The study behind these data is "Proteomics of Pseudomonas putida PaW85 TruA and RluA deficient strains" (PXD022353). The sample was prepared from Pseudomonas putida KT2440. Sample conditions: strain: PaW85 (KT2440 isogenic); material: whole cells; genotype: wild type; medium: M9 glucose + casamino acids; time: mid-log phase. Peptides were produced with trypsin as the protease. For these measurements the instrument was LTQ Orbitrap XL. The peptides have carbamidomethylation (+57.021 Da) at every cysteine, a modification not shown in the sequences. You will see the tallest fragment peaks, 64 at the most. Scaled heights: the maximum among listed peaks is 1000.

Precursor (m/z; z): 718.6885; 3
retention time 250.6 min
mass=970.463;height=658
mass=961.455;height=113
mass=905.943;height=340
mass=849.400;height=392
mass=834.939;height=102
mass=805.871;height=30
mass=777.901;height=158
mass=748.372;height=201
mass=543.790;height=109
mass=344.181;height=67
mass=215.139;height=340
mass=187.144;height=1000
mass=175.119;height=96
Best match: TLELSDFFDEITPWERR
Chance of being right: 0.90
Alternative assignments: none
Formula: C98H144N24O31
Theoretical neutral mass: 2153.0429 Da
Error: +0.3 ppm
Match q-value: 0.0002
Taxon: Pseudomonas putida
Measured neutral mass: 2153.044 Da
Order taken from the database: T1-L2, S5-D6, F7-D9, E10-R16
Peak identities: 175.12 = y1, 187.14 = a2, 215.14 = b2, 344.18 = b3, 543.79 = y8(2+), 748.37 = y11(2+), 849.40 = y13(2+), 905.94 = y14(2+), 961.46 = y15-18(2+), 970.46 = y15(2+)